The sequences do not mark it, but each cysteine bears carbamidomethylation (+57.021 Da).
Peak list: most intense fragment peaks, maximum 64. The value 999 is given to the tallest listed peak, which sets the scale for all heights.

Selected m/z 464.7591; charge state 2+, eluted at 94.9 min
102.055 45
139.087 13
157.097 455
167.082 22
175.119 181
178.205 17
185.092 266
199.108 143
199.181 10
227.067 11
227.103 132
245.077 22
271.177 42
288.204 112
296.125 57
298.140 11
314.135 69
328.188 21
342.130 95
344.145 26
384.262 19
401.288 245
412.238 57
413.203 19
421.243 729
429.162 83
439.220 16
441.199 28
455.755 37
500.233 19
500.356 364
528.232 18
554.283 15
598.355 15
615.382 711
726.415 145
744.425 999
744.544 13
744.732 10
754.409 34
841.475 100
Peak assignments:
m/z 175.119: y1 +R
m/z 288.204: y2 +I
m/z 401.288: y3 +L
m/z 500.356: y4 +V
m/z 615.382: y5 +D
m/z 744.425: y6 +E
m/z 841.475: y7 +P
m/z 421.243: y7++
m/z 185.092: b2 +SP
m/z 314.135: b3 +E
m/z 429.162: b4 +D
m/z 528.232: b5 +V
m/z 271.177: y2-NH3
m/z 384.262: y3-NH3
m/z 598.355: y5-NH3
m/z 726.415: y6-H2O
m/z 412.238: y7-H2O++
m/z 167.082: b2-H2O
m/z 296.125: b3-H2O
m/z 157.097: a2
m/z 500.233: a5
m/z 455.755: precursor-H2O++
m/z 199.108: internal PE-CO
m/z 227.067: internal ED-H2O
m/z 227.103: internal PE
m/z 245.077: internal ED
m/z 328.188: internal DVL
m/z 342.130: internal PED
m/z 344.145: internal EDV
m/z 441.199: internal PEDV
m/z 554.283: internal PEDVL
m/z 102.055: imm E
Plausible peptides:
#1 SPEDVLIR, confident, 99%
Modifications: none
Chemical formula: C40H69N11O14
Theoretical neutral mass: 927.5025 Da
Error: +1.2 ppm
Intensity explained: 97%
Backbone bonds with an ion: 7 of 7
Termini: one end was not made by the enzyme

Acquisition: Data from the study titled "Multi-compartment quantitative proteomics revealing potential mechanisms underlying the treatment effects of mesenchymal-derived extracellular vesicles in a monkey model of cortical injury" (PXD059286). Sample species: Macaca mulatta. Sample conditions: material: depleted plasma; health: cortical injury of primary motor cortex; time: 14 days after injury (before second infusion). Enzyme used for proteolysis: trypsin. Acquisition: HCD on Orbitrap Fusion Lumos.